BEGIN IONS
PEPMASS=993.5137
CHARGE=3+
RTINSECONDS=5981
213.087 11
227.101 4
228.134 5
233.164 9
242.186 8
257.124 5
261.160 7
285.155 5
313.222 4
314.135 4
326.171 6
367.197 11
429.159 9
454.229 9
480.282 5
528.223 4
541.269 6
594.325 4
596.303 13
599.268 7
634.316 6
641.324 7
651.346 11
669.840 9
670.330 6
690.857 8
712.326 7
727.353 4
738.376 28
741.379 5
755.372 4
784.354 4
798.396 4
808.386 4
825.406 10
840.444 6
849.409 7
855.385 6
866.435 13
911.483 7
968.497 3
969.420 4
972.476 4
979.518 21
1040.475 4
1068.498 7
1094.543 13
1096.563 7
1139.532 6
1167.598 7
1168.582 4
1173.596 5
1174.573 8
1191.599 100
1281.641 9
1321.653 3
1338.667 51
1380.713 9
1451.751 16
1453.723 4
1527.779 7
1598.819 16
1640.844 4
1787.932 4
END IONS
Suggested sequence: IKAPESDVAGQANVFIFPDLQSGNIGYK
Conf.: 0.99
Formula: C135H208N34O42
Calculated mass: 2977.5185 Da
Error: +0.2 ppm
Intensity explained: 83%
Residues whose order the peaks leave open: I1-K2, P4-D7, G26-K28
Peaks accounted for: 367.20 (y3), 480.28 (y4), 594.33 (y5), 651.35 (y6), 738.38 (y7), 866.44 (y8), 979.52 (y9), 1094.54 (y10), 1191.60 (y11), 596.30 (y11++), 1338.67 (y12), 669.84 (y12++), 1451.75 (y13), 1598.82 (y14), 242.19 (b2), 313.22 (b3), 741.38 (b7), 840.44 (b8), 911.48 (b9), 968.50 (b10), 1096.56 (b11), 1167.60 (b12), 1281.64 (b13), 641.32 (b13++), 1380.71 (b14), 690.86 (b14++), 1527.78 (b15), 1787.93 (b17), 634.32 (y6-NH3), 849.41 (y8-NH3), 1173.60 (y11-H2O), 1174.57 (y11-NH3), 1168.58 (y22-NH3++), 261.16 (b5-H2O++), 213.09 (int PD), 227.10 (int PE), 228.13 (int NI), 257.12 (int AGQ), 285.16 (int ANV), 314.14 (int PES), 326.17 (int PDL), 429.16 (int PESD), 454.23 (int PDLQ), 599.27 (int PESDVA)

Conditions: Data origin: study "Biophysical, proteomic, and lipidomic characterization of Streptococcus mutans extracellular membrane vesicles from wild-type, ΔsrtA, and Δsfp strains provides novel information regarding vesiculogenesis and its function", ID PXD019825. Species sampled: Streptococcus mutans serotype C. Streptococcus mutans wild type and deletion mutants of sortase A and the 4'-phosphopantetheinyl transferase Sfp were compared. These runs are the proteomes of cytoplasmic membrane preparations from each strain. The design tests how the gene deletions change the membrane proteome. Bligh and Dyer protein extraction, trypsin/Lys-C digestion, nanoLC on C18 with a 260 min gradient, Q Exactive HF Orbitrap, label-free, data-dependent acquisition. Recorded for this sample: material: cytoplasmic membrane; medium: Terleckyj defined medium; genotype: sfp deletion. Cleavage enzyme: trypsin. Data were collected on Q Exactive HF.